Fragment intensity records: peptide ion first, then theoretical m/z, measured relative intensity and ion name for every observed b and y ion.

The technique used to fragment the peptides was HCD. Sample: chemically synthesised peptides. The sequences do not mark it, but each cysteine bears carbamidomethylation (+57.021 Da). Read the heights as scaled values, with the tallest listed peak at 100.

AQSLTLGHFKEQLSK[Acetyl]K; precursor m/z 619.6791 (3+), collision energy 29
147.113 6 y1
200.103 19 b2
287.135 6 b3
317.218 2 y2
404.250 3 y3
525.303 1 y8²⁺
593.833 5 y9²⁺
622.343 9 y10²⁺
645.393 1 y5
678.885 11 y11²⁺
729.409 28 y12²⁺
774.436 4 y6
785.951 19 y13²⁺
829.467 100 y14²⁺
902.531 4 y7
1049.599 4 y8
1243.679 1 y10

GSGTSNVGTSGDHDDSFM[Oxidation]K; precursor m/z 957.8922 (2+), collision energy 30
202.082 6 b3
294.148 28 y2
303.130 7 b4
528.249 21 y4
603.273 26 b7
643.276 18 y5
763.315 7 y14²⁺
857.355 8 y16²⁺
885.865 9 y17²⁺
895.361 20 y7
1067.410 10 y9
1154.442 22 y10
1255.490 20 y11
1312.511 100 y12
1387.536 17 b15
1411.579 8 y13

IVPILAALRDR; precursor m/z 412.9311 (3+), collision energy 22
175.119 2 y1
213.160 10 b2
407.748 5 y7²⁺
464.290 2 y8²⁺
512.817 100 y9²⁺
562.351 1 y10²⁺

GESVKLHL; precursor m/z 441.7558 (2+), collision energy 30
132.102 43 y1
187.071 72 b2
269.161 41 y2
274.103 21 b3
305.208 4 y5²⁺
348.724 100 y6²⁺
373.172 2 b4
376.208 66 b7²⁺
382.245 22 y3
413.245 17 y7²⁺
510.340 42 y4
609.408 25 y5
614.351 17 b6
696.440 91 y6
751.410 22 b7

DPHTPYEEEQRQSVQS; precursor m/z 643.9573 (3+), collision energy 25
106.050 22 y1
213.087 1 b2
234.108 47 y2
333.177 3 y3
350.146 4 b3
356.158 3 b6²⁺
420.680 10 b7²⁺
451.194 15 b4
485.201 8 b8²⁺
549.722 7 b9²⁺
613.752 3 b10²⁺
691.813 7 y11²⁺
704.369 4 y6
711.310 6 b6
755.831 15 b12²⁺
799.348 61 b13²⁺
832.427 4 y7
848.882 100 b14²⁺
912.911 22 b15²⁺
969.395 6 b8
1098.438 1 b9

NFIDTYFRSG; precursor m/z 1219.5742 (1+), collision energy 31
262.119 13 b2
319.172 4 y3
375.203 9 b3
466.241 4 y4
490.230 4 b4
591.277 7 b5
629.304 6 y5
730.352 100 y6
754.341 3 b6
845.379 5 y7
901.409 2 b7
1057.510 14 b8
1105.531 2 y9
1144.542 3 b9

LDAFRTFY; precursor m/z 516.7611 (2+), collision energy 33
182.081 16 y1
229.118 32 b2
300.155 5 b3
329.150 3 y2
586.298 13 y4
603.325 3 b5
704.373 6 b6
733.367 27 y5
804.404 100 y6
851.441 8 b7
919.431 88 y7

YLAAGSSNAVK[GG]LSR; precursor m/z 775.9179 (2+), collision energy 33
175.119 12 y1
262.151 20 y2
277.155 89 b2
348.192 52 b3
375.235 21 y3
538.296 8 y9²⁺
602.326 14 y11²⁺
617.373 41 y4
637.844 7 y12²⁺
716.441 37 y5
787.478 23 y6
901.521 31 y7
988.553 45 y8
1075.585 37 y9
1132.607 100 y10
1203.644 76 y11
1274.681 97 y12